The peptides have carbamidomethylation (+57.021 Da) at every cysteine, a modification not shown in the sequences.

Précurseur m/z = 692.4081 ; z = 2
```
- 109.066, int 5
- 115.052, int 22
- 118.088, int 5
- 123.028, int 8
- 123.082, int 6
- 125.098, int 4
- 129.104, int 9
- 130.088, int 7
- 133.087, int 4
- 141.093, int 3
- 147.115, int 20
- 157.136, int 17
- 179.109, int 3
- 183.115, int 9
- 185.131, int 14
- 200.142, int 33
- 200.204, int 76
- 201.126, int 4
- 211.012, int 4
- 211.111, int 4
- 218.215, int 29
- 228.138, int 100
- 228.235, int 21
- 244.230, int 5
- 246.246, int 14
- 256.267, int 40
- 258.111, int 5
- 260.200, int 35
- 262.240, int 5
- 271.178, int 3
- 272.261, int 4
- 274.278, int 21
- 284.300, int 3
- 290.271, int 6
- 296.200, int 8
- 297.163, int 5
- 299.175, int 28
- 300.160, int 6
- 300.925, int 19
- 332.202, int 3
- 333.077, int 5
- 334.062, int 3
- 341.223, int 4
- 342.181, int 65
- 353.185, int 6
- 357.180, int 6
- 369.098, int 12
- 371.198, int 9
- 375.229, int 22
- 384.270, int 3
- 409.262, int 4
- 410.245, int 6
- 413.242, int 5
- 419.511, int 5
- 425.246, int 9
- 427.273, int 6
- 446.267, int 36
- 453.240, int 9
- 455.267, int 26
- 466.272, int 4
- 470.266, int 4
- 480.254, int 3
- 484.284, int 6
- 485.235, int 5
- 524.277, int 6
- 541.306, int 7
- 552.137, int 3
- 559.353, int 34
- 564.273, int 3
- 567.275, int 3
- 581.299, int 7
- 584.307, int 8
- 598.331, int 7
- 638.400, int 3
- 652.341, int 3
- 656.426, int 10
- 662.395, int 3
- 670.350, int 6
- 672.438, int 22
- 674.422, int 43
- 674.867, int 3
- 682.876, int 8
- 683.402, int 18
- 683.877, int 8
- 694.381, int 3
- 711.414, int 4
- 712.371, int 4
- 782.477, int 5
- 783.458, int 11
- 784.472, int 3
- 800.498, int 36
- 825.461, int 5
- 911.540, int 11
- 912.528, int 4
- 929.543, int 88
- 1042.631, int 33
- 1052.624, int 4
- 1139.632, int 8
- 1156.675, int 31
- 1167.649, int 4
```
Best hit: [+43.0058]-ALNIEQIIADLK
P(correct): 0.85
Modifications: carbamylation on the N-terminus
Molecular formula: C61H106N16O20
Calculated monoisotopic mass: 1382.7769 Da
Explained intensity: 56%
Bonds covered: 11 of 11
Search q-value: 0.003
Protein match: Large ribosomal subunit protein bL12 (rplL, A0AAW9K7U4)
Organism: Carnobacterium maltaromaticum
Order not shown by the fragments: none
Ion assignments: 115.052 = b1 | 129.104 = y1-H2O | 130.088 = y1-NH3 | 147.115 = y1 | 157.136 = int IA-CO | 185.131 = int IA | 200.142 = a2 | 228.138 = b2 | 258.111 = int EQ | 260.200 = y2 | 300.160 = int IAD | 341.223 = int LNI | 342.181 = b3 | 353.185 = int IEQ-H2O | 357.180 = int NIE | 371.198 = int IEQ | 375.229 = y3 | 413.242 = int IIAD | 427.273 = a4 | 446.267 = y4 | 455.267 = b4 | 470.266 = int LNIE | 484.284 = int IEQI | 559.353 = y5 | 584.307 = b5 | 672.438 = y6 | 683.402 = precursor-H2O²⁺ | 712.371 = b6 | 800.498 = y7 | 825.461 = b7 | 911.540 = y8-H2O | 929.543 = y8 | 1042.631 = y9 | 1156.675 = y10

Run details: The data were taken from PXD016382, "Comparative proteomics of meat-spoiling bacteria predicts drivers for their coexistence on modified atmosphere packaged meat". The sample: material: bacterial cells; medium: meat simulation medium; time: exponential growth phase. enzyme=trypsin. The fragmentation method was HCD, and the measurements were made on Q Exactive HF-X.